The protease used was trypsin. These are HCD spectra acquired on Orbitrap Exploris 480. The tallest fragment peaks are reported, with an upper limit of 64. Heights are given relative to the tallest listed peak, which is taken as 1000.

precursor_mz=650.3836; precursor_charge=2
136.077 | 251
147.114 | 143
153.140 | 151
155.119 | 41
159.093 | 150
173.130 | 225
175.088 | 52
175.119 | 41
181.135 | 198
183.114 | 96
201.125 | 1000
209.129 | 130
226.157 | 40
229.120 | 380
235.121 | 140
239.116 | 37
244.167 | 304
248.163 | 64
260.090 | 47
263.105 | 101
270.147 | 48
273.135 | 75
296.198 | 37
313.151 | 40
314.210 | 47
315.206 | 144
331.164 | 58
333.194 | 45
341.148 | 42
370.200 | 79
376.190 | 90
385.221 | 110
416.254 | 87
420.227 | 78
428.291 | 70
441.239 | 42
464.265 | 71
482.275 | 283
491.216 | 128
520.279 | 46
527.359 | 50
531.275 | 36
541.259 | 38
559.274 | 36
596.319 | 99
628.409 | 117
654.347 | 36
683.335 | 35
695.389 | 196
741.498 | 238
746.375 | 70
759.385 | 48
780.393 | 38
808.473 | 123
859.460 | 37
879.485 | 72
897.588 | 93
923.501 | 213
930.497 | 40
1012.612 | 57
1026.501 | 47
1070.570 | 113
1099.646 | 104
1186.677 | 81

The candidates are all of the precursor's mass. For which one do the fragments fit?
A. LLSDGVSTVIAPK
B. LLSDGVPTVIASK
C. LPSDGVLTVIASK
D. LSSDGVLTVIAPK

It's D: LSSDGVLTVIAPK. Matching the b and y ions to the spectrum gives 8 for A, 3 for B, 2 for C and 13 for D.

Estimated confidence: 99%
Interpreted peaks: 201.125 (b2), 244.167 (y2), 741.498 (y7), 173.130 (a2), 315.206 (y3), 147.114 (y1), 628.409 (y6), 1099.646 (y11), 183.114 (b2-H2O), 897.588 (y9), 1186.677 (y12), 428.291 (y4), 1012.612 (y10), 527.359 (y5), 270.147 (b3-H2O), 260.090 (int. SDG), 314.210 (int. VLT), 226.157 (y2-H2O), 541.259 (b6-H2O), 296.198 (int. VLT-H2O), 654.347 (b7-H2O), 559.274 (b6)
Probably co-isolated: DLFDIVNPHTK, 2+, precursor 649.84. Ions: 229.120 (b2), 248.163 (y2), 376.190 (b3), 385.221 (y3), 482.275 (y4), 491.216 (b4), 596.319 (y5), 695.389 (y6), 808.473 (y7), 923.501 (y8), 1070.570 (y9)